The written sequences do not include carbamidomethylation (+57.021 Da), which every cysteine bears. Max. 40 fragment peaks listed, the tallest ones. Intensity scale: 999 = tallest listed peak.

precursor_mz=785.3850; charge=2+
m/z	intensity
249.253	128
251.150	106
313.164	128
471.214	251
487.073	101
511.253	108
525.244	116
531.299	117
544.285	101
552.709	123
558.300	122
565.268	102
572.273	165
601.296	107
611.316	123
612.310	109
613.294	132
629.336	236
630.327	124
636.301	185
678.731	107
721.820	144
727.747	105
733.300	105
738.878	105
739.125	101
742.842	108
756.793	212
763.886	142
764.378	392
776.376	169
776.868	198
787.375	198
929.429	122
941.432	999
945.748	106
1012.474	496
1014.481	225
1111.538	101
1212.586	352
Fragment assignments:
- y5, 601.296
- y8, 941.432
- y8++, 471.214
- y9, 1012.474
- y10, 1111.538
- y11, 1212.586
- b4, 558.300
- b5, 629.336
- b5-H2O, 611.316
- b5-NH3, 612.310
- prec-H2O++, 776.376
- prec-NH3++, 776.868
ID: K(+43.01)WTVAPQDQNPSR (0.40)

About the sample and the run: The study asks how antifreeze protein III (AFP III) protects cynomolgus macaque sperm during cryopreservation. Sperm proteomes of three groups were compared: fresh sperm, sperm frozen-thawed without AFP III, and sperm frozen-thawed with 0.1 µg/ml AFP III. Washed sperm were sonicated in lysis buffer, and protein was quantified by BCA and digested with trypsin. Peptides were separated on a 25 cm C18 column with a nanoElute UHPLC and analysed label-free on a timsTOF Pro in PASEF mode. Recorded for this sample: organism: Macaca fascicularis; material: sperm. Protease: trypsin. The instrument used was timsTOF Pro.